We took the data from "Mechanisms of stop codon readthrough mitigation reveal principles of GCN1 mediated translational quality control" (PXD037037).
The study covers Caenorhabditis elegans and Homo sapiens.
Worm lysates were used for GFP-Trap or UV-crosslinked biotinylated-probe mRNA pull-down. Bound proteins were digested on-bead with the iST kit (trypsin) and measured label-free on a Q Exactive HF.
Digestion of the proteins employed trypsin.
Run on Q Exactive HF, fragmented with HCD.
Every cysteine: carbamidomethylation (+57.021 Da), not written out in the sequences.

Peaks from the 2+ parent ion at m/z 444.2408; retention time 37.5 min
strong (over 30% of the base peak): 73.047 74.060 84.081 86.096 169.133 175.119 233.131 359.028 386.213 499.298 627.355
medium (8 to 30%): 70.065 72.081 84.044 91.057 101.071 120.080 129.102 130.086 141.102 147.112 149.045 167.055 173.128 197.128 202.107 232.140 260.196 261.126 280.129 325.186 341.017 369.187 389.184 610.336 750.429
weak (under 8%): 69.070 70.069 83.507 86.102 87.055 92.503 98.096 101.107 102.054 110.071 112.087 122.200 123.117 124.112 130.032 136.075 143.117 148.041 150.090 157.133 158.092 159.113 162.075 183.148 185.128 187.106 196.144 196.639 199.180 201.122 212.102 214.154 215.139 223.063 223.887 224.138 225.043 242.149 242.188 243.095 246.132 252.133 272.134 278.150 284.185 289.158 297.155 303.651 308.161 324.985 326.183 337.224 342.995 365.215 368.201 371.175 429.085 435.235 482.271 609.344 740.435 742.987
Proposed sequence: M(+15.99)LQIPNR [high]
Modified residues: oxidation on M1 | Formula: C37H66N12O11S | Monoisotopic mass: 886.4695 Da | Bonds covered: 6 of 6 | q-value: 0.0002 | Species: Homo sapiens | Precursor neutral mass: 886.467 Da | Order not fixed by the main ion series: none
Ions assigned: 70.07: imm(P); 84.04: imm(Q-NH3); 86.10: imm(L/I); 87.06: imm(N); 101.07: imm(Q); 112.09: imm(R-NH3); 158.09: y1-NH3; 175.12: y1; 197.13: b2-CH4SO; 233.13: a2; 261.13: b2; 272.13: y2-NH3; 289.16: y2; 325.19: b3-CH4SO; 368.20: y3-H2O; 369.19: y3-NH3; 371.18: b3-H2O; 386.21: y3; 389.18: b3; 435.24: p-H2O++; 482.27: y4-NH3; 499.30: y4; 627.36: y5; 740.44: y6